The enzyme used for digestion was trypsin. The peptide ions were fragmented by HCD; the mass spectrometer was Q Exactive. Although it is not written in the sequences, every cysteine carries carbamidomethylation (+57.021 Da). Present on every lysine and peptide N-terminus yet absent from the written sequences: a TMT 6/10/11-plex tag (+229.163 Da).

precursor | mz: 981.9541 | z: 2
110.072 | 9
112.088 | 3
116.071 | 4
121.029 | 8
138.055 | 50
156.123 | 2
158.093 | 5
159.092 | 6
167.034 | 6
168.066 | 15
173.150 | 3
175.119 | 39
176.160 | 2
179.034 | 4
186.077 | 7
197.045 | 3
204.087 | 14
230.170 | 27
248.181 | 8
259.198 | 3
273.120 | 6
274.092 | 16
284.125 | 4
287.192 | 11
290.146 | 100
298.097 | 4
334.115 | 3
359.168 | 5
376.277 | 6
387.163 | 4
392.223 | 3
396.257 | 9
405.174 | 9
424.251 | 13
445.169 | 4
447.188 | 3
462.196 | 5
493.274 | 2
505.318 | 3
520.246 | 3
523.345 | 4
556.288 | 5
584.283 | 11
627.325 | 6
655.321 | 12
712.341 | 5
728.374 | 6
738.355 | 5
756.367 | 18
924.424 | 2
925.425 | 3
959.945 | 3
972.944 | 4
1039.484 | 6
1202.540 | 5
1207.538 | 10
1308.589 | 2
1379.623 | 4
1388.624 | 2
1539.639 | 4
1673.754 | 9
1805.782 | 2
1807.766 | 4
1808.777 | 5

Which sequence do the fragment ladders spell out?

The neutral mass is 1961.894 Da for the 2+ precursor at m/z 981.9541.

From a start of water plus a proton (19.018), the y ions read from the C-terminal end:
y1 175.119: +156.101 = R
y2 290.146: +115.027 = D
y3 405.174: +115.028 = perhaps D
y4 462.196: +57.022 = G
y(n) 924.424: +462.228 = a stretch of undetermined residues
y(n) 1207.538: +283.114 = a gap consistent with P + W
y(n) 1308.589: +101.051 = T
y(n) 1379.623: +71.034 = A
From the final y ion to the whole peptide (MH+): 583.28 = a stretch of undetermined residues

In the b series, reading runs from the N-terminus and begins at a proton (1.007):
b1 287.192: +286.185 = G with the terminal +229.16
b2 424.251: +137.059 = H
b3 584.283: +160.032 = C(+57.02)
b4 655.321: +71.038 = A
b5 756.367: +101.046 = T
b(n) 1039.484: +283.117 = a gap consistent with P + W
b(n) 1202.540: +163.056 = Y
b(n) 1388.624: +186.084 = W
b(n) 1673.754: +285.130 = a gap consistent with E + R, or V + W
From the final b ion to the full peptide (MH+, water subtracted): 271.14 = a gap consistent with D + R

Across the two ladders, b 1388.624 to the complement of y 462.196: 113.09 = L/I

These steps get as far as GHCAT[gap 283.117]YWLG[gap 115.028]DR, leaving the gaps open. Read L as L or I.

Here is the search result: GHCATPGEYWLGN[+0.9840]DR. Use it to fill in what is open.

The gap of 283.117 is PGE, calculated 283.117.
The gap of 115.028 is N[+0.9840], calculated 115.027.
Whole peptide: calculated 1961.889 Da, measured 1961.894.

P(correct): 99%
Assigned peaks:
- 175.119: y1
- 290.146: y2
- 405.174: y3
- 462.196: y4
- 924.424: y7
- 1207.538: y10
- 1308.589: y11
- 1379.623: y12
- 287.192: b1
- 424.251: b2
- 584.283: b3
- 655.321: b4
- 756.367: b5
- 1039.484: b8
- 520.246: b8(2+)
- 1202.540: b9
- 1388.624: b10
- 1673.754: b13
- 158.093: y1-17
- 273.120: y2-17
- 387.163: y3-18
- 445.169: y4-17
- 738.355: b5-18
- 259.198: a1
- 396.257: a2
- 556.288: a3
- 627.325: a4
- 728.374: a5
- 972.944: precursor-18(2+)
- 284.125: int(PGE)
- 298.097: int(HC)
- 447.188: int(PGEY)
- 110.072: immonium H
- 112.088: immonium R-17
- 159.092: immonium W
- 230.170: cleaved tag